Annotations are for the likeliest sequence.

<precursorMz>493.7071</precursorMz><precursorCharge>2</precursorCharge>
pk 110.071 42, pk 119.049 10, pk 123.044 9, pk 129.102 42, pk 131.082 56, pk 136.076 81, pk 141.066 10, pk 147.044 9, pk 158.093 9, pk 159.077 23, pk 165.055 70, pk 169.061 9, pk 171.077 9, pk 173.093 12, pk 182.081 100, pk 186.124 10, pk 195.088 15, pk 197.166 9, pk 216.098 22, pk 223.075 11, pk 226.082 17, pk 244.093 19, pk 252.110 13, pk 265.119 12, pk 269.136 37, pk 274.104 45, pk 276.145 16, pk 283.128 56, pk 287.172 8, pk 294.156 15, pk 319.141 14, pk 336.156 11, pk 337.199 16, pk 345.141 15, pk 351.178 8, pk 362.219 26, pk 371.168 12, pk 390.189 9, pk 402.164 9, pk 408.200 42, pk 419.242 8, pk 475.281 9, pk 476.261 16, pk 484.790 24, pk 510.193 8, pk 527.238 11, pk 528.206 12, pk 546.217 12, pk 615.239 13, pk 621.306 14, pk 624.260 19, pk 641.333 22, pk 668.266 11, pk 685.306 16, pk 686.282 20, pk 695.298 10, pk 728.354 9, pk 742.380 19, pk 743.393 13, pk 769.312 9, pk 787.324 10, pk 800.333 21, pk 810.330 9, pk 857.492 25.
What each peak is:
  182.08 y1 +Y
  283.13 y2 +T
  159.08 b2 +SA
  274.10 b3 +D
  345.14 b4 +A
  402.16 b5 +G
  546.22 b7 +GS
  265.12 y2-H2O
  336.16 y3-H2O
  624.26 y7-H2O
  695.30 y8-H2O
  810.33 y9-H2O
  141.07 b2-H2O
  528.21 b7-H2O
  615.24 b8-H2O
  686.28 b9-H2O
  787.32 b10-H2O
  131.08 a2
  173.09 internal-AT
  244.09 internal-DAG
  136.08 imm(Y)
Peptide matches:
1. SADAGGSSATY, probability 99%
PTMs: none
Calculated mass: 985.3989 Da
Mass error: +0.8 ppm
Matched intensity: 43%
Backbone bonds with an ion: 7 of 10
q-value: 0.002
From protein: Signal transducer and activator of transcription 5A (STAT5A, P42229)
Residues: 710-720
Stretches of unproven order: S1-A2, G6-S7, S8-A9

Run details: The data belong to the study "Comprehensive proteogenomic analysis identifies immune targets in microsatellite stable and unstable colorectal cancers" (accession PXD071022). The sample under study is from Homo sapiens. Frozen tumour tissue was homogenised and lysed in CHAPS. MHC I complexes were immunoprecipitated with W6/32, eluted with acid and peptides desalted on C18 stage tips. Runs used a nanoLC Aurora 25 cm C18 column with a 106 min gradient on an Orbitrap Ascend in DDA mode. Keep in mind that nobody digested this sample with a protease before measuring it. The spectra were recorded on Orbitrap Ascend.